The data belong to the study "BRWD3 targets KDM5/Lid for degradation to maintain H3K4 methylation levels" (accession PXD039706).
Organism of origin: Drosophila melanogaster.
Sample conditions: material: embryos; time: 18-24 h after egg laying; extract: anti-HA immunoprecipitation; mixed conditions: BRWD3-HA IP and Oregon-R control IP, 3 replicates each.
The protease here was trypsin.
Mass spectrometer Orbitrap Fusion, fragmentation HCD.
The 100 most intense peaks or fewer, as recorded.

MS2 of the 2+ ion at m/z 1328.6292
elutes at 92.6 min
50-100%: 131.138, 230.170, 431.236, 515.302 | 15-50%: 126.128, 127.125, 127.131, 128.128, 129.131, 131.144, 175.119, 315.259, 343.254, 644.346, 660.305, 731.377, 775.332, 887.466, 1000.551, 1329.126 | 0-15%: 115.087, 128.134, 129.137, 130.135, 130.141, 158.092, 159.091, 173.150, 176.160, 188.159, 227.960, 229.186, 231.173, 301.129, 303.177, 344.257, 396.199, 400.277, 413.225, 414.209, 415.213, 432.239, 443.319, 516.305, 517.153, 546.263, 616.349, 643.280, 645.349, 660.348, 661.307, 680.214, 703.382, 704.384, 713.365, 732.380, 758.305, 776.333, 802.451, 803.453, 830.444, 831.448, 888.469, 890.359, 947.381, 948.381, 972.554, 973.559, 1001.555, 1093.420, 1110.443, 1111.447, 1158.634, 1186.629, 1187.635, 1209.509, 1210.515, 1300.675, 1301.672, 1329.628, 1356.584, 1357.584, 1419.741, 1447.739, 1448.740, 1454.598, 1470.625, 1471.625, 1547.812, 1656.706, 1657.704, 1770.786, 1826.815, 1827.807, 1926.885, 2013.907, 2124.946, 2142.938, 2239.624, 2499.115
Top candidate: [+229.1629]-IGDESVGLWNFVYGDDNDQGAR
Assignment confidence: 99%
Not ruled out: none in contention
PTMs: a TMT 6/10/11-plex tag on the N-terminus | Share of listed intensity explained: 91% | Stretches of unproven order: G20-A21
Fragment ions: reporter (126.13), reporter (127.13), reporter (127.13), reporter (128.13), reporter (128.13), reporter (129.13), reporter (129.14), reporter (130.14), reporter (130.14), reporter (131.14), reporter (131.14), y1-NH3 (158.09), immonium W (159.09), y1 (175.12), intact tag (230.17), intact tag isotope (231.17), int WN (301.13), y3 (303.18), a1 (315.26), b1 (343.25), b1 isotope (344.26), b2 (400.28), y4-H2O (413.23), y4-NH3 (414.21), y4-NH3 isotope (415.21), y4 (431.24), y4 isotope (432.24), b3 (515.30), b3 isotope (516.31), y5 (546.26), a4 (616.35), y6-NH3 (643.28), b4 (644.35), b4 isotope (645.35), y6 (660.31), y6 isotope (661.31), a5 (703.38), a5 isotope (704.38), b5-H2O (713.37), b5 (731.38), b5 isotope (732.38), y7-NH3 (758.31), y7 (775.33), y7 isotope (776.33), a6 (802.45), a6 isotope (803.45), b6 (830.44), b6 isotope (831.45), b7 (887.47), b7 isotope (888.47), y8 (890.36), y9 (947.38), y9 isotope (948.38), a8 (972.55), a8 isotope (973.56), b8 (1000.55), b8 isotope (1001.56), y10-NH3 (1093.42), y10 (1110.44), y10 isotope (1111.45), a9 (1158.63), b9 (1186.63), b9 isotope (1187.64), y11 (1209.51), y11 isotope (1210.52), b10 (1300.68), b10 isotope (1301.67), y12 (1356.58), y12 isotope (1357.58), a11 (1419.74), b11 (1447.74), y13 (1470.63), y13 isotope (1471.63), y14 (1656.71), y14 isotope (1657.70), y16 (1826.82), y16 isotope (1827.81)